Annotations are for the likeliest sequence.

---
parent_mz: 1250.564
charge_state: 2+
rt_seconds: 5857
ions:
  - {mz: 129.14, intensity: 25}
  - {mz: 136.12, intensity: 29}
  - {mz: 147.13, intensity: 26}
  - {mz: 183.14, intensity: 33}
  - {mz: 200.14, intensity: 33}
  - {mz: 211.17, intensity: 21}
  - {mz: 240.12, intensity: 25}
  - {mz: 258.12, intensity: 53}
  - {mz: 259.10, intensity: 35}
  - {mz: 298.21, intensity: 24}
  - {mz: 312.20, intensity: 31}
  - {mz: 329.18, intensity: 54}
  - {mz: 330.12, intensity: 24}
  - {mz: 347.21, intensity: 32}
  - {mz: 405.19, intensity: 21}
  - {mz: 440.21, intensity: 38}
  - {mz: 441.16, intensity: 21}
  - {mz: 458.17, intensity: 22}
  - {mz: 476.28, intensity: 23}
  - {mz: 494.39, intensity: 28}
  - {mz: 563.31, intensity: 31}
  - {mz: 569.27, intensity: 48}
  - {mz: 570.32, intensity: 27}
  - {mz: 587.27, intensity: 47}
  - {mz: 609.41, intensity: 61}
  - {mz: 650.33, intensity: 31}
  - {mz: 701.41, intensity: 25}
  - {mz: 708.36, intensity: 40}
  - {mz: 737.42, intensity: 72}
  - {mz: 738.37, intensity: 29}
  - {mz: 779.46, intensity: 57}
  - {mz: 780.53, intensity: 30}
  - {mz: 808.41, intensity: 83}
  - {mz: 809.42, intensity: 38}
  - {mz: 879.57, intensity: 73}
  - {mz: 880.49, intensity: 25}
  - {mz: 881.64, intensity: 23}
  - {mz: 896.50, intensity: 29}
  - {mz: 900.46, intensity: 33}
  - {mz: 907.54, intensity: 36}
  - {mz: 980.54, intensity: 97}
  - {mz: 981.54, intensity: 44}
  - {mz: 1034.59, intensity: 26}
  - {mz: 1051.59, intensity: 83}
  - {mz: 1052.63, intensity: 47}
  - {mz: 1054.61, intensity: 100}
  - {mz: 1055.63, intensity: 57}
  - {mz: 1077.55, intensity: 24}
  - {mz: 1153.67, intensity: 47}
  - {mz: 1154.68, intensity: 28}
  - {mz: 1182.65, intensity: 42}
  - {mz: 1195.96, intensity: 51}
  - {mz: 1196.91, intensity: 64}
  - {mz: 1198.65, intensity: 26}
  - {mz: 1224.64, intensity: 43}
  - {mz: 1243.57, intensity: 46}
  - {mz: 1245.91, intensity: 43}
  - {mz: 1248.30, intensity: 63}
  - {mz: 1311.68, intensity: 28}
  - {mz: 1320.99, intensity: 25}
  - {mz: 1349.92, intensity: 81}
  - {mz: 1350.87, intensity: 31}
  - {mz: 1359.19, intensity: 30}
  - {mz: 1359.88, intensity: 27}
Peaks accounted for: 147.13 [y1 +K] | 347.21 [y3 +SL] | 494.39 [y4 +F] | 609.41 [y5 +D] | 708.36 [y6 +V] | 779.46 [y7 +A] | 907.54 [y8 +Q] | 1054.61 [y9 +F] | 1153.67 [y10 +V] | 1224.64 [y11 +A] | 330.12 [b3 +EEA] | 458.17 [b4 +Q] | 587.27 [b5 +E] | 129.14 [y1-H2O] | 476.28 [y4-H2O] | 312.20 [b3-H2O] | 440.21 [b4-H2O] | 569.27 [b5-H2O] | 780.53 [y7 M+1] | 1055.63 [y9 M+1] | 1154.68 [y10 M+1]
Suggested sequence: EEAQEIDCNDEAVFQAVDFSLK
Posterior probability: 0.99
Not ruled out: none
Mods: none
Calculated monoisotopic mass: 2499.1111 Da
Backbone bonds with an ion: 13 of 21
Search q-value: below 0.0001
Observed mass: 2499.113 Da

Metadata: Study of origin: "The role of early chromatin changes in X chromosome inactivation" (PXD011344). Species sampled: Mus musculus. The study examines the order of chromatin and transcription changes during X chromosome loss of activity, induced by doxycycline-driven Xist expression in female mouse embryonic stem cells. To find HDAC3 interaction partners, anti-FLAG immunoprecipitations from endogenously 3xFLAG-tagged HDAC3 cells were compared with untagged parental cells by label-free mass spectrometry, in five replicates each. Conditions of this sample: strain: TX1072 female embryonic stem cell line or derived clone; material: embryonic stem cell nuclear extract; extract: anti-FLAG immunoprecipitation, on-bead digest. The proteins were cleaved with trypsin. Mass spectrometer: Orbitrap Fusion. Fragmentation method: HCD. Fragment masses are of low resolution, good to about 0.5 m/z.